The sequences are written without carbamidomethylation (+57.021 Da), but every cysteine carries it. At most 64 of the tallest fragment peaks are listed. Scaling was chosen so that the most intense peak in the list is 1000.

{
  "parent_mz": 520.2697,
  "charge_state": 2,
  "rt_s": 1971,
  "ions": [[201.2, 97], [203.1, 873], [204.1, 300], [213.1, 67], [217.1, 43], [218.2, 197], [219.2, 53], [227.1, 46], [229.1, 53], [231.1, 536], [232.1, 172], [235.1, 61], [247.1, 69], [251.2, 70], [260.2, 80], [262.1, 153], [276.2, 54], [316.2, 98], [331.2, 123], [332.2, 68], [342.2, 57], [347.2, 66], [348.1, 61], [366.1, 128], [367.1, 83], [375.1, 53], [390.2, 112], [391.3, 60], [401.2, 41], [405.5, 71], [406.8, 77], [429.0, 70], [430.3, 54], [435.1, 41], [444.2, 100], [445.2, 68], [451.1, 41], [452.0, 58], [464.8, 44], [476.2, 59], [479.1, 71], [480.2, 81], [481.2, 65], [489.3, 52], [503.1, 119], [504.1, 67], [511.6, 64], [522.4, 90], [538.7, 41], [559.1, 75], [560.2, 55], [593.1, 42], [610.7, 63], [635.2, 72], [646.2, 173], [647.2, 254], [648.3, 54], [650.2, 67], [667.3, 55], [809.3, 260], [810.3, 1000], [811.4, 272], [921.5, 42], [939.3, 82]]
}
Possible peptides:
1) TEYSDLLAK (0.99)
Chemical formula: C46H74N10O17
Precursor error: +1.4 ppm
Bond coverage: 5 of 8
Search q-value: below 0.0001
Protein: 4'-phosphopantetheinyl transferase Sfp (sfp, P39135)
Residues: 126-134
Species: Bacillus subtilis
Measured neutral mass: 1038.525 Da
Peak labels: y2-NH3 at 201.2; a2 at 203.1; b2-H2O at 213.1; y2 at 218.2; b2 at 231.1; y3 at 331.2; a3 at 366.1; y4 at 444.2; y6 at 646.2; y7 at 809.3; y8-NH3 at 921.5

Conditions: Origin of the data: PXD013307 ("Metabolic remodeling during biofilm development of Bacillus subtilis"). Source species: Bacillus subtilis subsp. subtilis NCIB 3610 = ATCC 6051 = DSM 10. Sample conditions: strain: NCIB 3610; material: pellicle biofilm cells; time: 32 h. The peptides result from digestion with trypsin. Fragmented using HCD. MS2 resolution: low (0.5 m/z tolerance).